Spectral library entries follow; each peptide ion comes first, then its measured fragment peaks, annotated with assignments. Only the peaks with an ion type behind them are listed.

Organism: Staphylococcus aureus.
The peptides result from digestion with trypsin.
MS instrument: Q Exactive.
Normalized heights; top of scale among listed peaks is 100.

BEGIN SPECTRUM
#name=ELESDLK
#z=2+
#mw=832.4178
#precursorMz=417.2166
# Product m/z	height	Annotation
129.102	22	y1-H2O
130.086	13	y1-NH3
147.113	32	y1
189.087	5	int. ES-CO
199.071	5	int. ES-H2O
215.139	35	a2
217.081	7	int. ES
225.123	28	b2-H2O
242.186	6	y2-H2O
243.133	8	b2
260.196	72	y2
314.098	13	int. ESD-H2O
332.108	19	int. ESD
354.165	6	b3-H2O
375.223	18	y3
444.245	4	y4-H2O
445.192	6	int. LESD
462.255	78	y4
573.286	68	y5-H2O
591.297	100	y5
704.380	7	y6
END SPECTRUM
Confidence: confident, 99%

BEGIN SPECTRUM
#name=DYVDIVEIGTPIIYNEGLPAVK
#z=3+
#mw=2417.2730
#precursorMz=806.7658
# Product m/z	height	Annotation
136.075	24	imm Y
147.112	10	y1
183.148	15	int. PI-CO
201.123	9	int. DI-CO
211.143	14	int. PI
227.174	22	int. II
229.118	23	int. DI
251.102	62	a2
268.165	18	int. GLP
279.096	49	b2
324.228	14	int. PII
328.186	9	int. VDI
378.164	22	b3
407.152	9	int. YNE
414.270	100	y4
493.191	40	b4
578.280	16	a5
584.378	51	y6
606.274	21	b5
705.341	18	b6
713.419	33	y7
827.457	48	y8
834.385	29	b7
947.473	17	b8
990.525	84	y9
1103.606	29	y10
1313.739	91	y12
END SPECTRUM
Confidence: confident, 99%

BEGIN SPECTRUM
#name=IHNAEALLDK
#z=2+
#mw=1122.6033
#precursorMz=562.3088
# Product m/z	height	Annotation
251.150	23	b2
262.140	12	y2
375.222	9	y3
505.767	20	y9++
559.346	11	y5
636.308	12	b6
749.394	15	b7
759.424	18	y7
856.441	11	y8-NH3
873.466	100	y8
END SPECTRUM
Confidence: confident, 99%